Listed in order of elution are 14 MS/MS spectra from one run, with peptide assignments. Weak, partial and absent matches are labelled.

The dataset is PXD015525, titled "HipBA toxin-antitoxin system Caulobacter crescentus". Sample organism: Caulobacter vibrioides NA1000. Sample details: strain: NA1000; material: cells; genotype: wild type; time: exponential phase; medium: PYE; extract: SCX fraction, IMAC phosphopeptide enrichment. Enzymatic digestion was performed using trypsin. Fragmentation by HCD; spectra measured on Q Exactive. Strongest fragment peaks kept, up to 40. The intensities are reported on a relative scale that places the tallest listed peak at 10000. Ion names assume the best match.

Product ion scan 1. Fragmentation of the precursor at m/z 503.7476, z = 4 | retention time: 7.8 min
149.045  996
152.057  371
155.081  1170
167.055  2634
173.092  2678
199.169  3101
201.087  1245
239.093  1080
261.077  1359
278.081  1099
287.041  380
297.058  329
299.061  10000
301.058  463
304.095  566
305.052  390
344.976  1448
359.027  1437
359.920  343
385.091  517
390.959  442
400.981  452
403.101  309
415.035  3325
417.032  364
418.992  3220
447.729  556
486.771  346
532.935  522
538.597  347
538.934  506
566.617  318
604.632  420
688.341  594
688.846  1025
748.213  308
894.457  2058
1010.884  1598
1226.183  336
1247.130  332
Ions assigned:
y7: 894.46
y7++: 447.73
y11++: 688.34
y13+++: 538.60
y15+++: 604.63
b2: 201.09
a2: 173.09
y13+++ M+1: 538.93
Sequence: AEPTHTPQQQPNDQHRK (more likely than not)

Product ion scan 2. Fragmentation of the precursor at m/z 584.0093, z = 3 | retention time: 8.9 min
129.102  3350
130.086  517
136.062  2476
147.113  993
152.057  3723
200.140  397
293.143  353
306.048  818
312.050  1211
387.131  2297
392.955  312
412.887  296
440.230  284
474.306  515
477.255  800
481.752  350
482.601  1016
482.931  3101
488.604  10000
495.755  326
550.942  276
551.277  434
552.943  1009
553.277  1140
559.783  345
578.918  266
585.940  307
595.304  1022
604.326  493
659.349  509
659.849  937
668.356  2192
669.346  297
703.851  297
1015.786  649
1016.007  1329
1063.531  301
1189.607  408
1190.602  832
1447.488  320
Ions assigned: -
Sequence: no reliable match

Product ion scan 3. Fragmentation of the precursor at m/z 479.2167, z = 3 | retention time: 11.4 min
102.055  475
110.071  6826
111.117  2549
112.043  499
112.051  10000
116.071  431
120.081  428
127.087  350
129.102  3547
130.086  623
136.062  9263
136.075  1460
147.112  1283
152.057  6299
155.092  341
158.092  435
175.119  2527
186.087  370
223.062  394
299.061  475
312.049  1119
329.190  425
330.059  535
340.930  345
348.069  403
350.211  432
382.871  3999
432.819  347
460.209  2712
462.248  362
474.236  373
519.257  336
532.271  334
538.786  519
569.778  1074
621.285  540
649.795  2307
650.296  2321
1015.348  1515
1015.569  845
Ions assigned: -
Sequence: no confident match

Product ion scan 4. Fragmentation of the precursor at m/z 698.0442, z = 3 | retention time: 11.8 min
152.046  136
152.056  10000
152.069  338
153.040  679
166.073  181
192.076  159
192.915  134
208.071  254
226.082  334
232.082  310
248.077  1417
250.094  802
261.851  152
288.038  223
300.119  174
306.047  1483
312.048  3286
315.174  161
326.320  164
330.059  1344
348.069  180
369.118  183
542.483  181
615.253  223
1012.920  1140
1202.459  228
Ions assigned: -
Sequence: unknown

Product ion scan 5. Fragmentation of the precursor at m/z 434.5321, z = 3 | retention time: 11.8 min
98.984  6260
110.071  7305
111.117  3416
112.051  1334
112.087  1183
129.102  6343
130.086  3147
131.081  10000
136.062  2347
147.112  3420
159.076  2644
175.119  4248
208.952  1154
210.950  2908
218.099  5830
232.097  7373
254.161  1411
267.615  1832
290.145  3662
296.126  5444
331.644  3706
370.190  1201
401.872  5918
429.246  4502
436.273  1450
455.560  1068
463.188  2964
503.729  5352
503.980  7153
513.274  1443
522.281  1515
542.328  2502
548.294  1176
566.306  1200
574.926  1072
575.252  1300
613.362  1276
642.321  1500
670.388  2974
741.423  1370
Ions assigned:
y1: 147.11
y3++: 131.08
b4: 463.19
b4++: 232.10
b5++: 267.62
b6++: 296.13
b7++: 331.64
y1-H2O: 129.10
y1-NH3: 130.09
y5-H3PO4: 429.25
y6-H3PO4: 542.33
y7-H3PO4: 613.36
y8-H3PO4: 670.39
y9-H3PO4: 741.42
p-H3PO4+++: 401.87
imm H: 110.07
Sequence: HMGHAGAIVS[+79.9663]GGK (almost certain)
PTMs: phosphorylation on S10; Monoisotopic mass: 1300.5748 Da; Error: -0.2 ppm; Protein: Succinate--CoA ligase [ADP-forming] subunit alpha (sucD, A0A0H3C3C4); Location: 248-260

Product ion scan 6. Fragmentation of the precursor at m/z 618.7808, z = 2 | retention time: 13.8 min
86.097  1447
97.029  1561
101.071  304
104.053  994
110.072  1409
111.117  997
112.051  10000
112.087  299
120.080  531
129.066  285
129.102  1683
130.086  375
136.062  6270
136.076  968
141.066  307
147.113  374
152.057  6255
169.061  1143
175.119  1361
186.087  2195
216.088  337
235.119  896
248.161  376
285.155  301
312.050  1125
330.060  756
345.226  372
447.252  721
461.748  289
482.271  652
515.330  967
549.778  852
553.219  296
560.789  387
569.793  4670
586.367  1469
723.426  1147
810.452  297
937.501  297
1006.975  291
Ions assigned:
y1: 175.12
y3: 345.23
y5: 515.33
y6: 586.37
y7: 723.43
y8: 810.45
y9-H3PO4++: 447.25
b6-H3PO4: 553.22
p-H3PO4++: 569.79
imm M: 104.05
imm H: 110.07
imm R-NH3: 112.09
Sequence: GGMT[+79.9663]SHAAVVAR (highly likely); else GGMTS[+79.9663]HAAVVAR (less likely)
PTMs: phosphorylation on T4; Monoisotopic mass: 1235.5482 Da; Error: -0.9 ppm; Protein: Pyruvate, phosphate dikinase (CCNA_01538, A0A0H3C7L8); Location: 470-481

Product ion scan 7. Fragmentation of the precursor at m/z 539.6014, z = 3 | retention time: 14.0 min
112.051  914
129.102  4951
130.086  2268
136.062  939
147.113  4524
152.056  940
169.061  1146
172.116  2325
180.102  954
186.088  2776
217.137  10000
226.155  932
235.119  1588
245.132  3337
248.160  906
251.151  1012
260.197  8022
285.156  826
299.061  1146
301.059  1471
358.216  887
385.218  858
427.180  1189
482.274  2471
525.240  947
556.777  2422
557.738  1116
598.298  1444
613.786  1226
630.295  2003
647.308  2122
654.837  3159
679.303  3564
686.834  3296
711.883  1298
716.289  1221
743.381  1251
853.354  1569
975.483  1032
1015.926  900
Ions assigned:
y1: 147.11
y2: 260.20
y8: 975.48
y9++: 556.78
y10++: 630.30
y11++: 686.83
y12++: 743.38
b2: 245.13
b3: 358.22
b11++: 679.30
y1-H2O: 129.10
y1-NH3: 130.09
y10-CH4SO++: 598.30
y11-CH4SO++: 654.84
a2: 217.14
Sequence: MLLM[+15.9949]HSNNREDIK (almost certain)
PTMs: oxidation on M4; Monoisotopic mass: 1615.7810 Da; Error: +0.8 ppm; Protein: Elongation factor G (fusA, B8H414); Location: 355-367

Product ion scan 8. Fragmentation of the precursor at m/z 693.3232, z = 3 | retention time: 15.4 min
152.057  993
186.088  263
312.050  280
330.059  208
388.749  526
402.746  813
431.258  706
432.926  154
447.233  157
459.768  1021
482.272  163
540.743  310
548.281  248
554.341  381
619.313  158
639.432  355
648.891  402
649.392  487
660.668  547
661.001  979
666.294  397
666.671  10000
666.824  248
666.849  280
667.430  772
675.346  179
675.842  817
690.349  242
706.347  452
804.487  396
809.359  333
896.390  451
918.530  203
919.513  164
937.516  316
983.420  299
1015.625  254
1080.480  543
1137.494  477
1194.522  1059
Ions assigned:
y4: 447.23
y5: 548.28
y6: 619.31
y7: 706.35
y8: 809.36
y9: 896.39
b5: 554.34
b6: 667.43
b7: 804.49
b7++: 402.75
b8++: 431.26
b9: 918.53
b9++: 459.77
a6: 639.43
p-H3PO4+++: 660.67
p-H3PO4+++ M+1: 661.00
Sequence: RVLGQLHGGPS[+79.9663]SCSATGTNR (highly likely)
PTMs: phosphorylation on S11; Monoisotopic mass: 2076.9524 Da; Error: -2.2 ppm; Protein: Protease 1 (P15636); Location: 409-428

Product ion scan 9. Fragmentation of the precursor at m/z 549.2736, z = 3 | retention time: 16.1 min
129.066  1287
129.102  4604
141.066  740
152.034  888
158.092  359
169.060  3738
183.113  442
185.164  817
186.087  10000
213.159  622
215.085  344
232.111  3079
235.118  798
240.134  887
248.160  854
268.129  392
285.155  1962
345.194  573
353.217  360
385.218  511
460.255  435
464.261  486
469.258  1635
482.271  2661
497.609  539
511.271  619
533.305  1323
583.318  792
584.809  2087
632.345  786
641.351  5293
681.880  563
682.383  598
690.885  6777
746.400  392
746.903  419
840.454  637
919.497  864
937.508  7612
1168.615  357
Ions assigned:
y2: 248.16
y3: 385.22
y4: 482.27
y5: 583.32
b2: 186.09
b3: 285.16
y1-H2O: 129.10
y4-H2O: 464.26
y9-H3PO4: 919.50
y9-H3PO4++: 460.26
y12-H3PO4++: 632.35
y13-H3PO4++: 681.88
b2-NH3: 169.06
b3-NH3: 268.13
a2: 158.09
LCK internal: 345.19
y13-H3PO4++ M+1: 682.38
Sequence: GQVLCKPGS[+79.9663]ITPHTK (highly likely); else GQVLCKPGSIT[+79.9663]PHTK (less likely)
PTMs: phosphorylation on S9; Monoisotopic mass: 1644.8059 Da; Error: -4.2 ppm; Protein: Elongation factor Tu (tufA, Q99QM0); Location: 292-306

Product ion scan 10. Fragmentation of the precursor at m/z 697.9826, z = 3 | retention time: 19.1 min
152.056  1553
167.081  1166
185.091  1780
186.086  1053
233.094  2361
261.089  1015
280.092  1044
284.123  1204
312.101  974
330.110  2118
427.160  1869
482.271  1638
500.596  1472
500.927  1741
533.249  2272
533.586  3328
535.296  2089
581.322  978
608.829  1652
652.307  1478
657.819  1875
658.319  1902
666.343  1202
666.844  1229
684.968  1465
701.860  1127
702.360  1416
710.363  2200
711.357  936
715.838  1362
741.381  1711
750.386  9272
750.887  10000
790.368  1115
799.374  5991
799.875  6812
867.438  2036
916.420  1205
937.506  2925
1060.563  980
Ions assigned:
y5: 535.30
y13++: 657.82
y16++: 799.37
y18++: 916.42
b2: 261.09
y11-H3PO4: 1060.56
y13-H3PO4++: 608.83
y14-H3PO4++: 666.34
y15-H3PO4++: 701.86
y16-H3PO4++: 750.39
y16-H2O++: 790.37
y18-H3PO4++: 867.44
b3-H2O: 330.11
a2: 233.09
PAD internal: 284.12
y13++ M+1: 658.32
y14-H3PO4++ M+1: 666.84
y15-H3PO4++ M+1: 702.36
y16-H3PO4++ M+1: 750.89
y16++ M+1: 799.88
Sequence: EMSFPADGVSGAT[+79.9663]RAPGPHK (about even); else EMSFPADGVS[+79.9663]GATRAPGPHK (about even)
Protein: Periplasmic protein (CCNA_03156, A0A0H3CCI1); Location: 89-108

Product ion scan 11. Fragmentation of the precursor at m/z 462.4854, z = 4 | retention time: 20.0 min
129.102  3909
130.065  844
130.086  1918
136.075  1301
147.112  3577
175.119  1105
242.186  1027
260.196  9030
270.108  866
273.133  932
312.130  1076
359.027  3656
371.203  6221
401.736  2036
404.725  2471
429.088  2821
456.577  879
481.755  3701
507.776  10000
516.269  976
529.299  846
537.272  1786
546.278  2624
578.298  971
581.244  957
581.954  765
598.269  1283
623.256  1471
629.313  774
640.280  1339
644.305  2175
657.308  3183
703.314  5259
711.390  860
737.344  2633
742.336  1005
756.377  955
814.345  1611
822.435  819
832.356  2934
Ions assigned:
y1: 147.11
y2: 260.20
y5: 529.30
y9++: 481.76
y10++: 546.28
y14+++: 516.27
y15+++: 578.30
b5: 657.31
b6: 756.38
y1-H2O: 129.10
y1-NH3: 130.09
y2-H2O: 242.19
y10-H2O++: 537.27
b5-NH3: 640.28
a2: 273.13
a5: 629.31
PGD internal: 270.11
imm Y: 136.08
Sequence: NWRAEVEGGYRPGDLK (almost certain)
PTMs: none; Monoisotopic mass: 1845.9122 Da; Error: +0.2 ppm; Protein: Outer membrane protein (CCNA_03609, A0A0H3CCM9); Location: 78-93

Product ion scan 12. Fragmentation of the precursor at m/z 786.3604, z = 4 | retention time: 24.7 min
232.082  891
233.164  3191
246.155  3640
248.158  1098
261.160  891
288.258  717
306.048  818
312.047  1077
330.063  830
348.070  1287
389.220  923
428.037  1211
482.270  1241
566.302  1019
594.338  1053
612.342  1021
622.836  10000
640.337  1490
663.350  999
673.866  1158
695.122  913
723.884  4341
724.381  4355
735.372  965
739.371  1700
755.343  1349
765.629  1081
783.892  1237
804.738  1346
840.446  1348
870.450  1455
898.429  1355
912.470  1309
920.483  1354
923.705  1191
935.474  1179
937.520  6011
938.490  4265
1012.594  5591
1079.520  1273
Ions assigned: -
Sequence: not identified

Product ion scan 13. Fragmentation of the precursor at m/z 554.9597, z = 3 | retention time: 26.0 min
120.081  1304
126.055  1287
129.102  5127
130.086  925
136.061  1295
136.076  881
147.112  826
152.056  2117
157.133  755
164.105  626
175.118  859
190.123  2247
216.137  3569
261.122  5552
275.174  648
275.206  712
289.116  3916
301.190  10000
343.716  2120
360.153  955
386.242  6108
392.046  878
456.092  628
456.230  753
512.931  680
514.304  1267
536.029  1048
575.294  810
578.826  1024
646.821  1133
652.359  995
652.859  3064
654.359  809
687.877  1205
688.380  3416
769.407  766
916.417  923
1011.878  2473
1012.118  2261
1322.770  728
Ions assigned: -
Sequence: unknown

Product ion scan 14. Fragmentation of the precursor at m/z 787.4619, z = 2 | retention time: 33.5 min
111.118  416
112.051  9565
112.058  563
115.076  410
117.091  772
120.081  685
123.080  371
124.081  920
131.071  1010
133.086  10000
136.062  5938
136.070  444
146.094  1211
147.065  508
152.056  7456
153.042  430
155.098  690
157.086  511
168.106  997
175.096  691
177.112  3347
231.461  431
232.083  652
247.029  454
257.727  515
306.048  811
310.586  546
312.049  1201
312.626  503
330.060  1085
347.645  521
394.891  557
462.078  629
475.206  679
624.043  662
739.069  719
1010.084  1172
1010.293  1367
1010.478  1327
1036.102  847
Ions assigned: -
Sequence: none found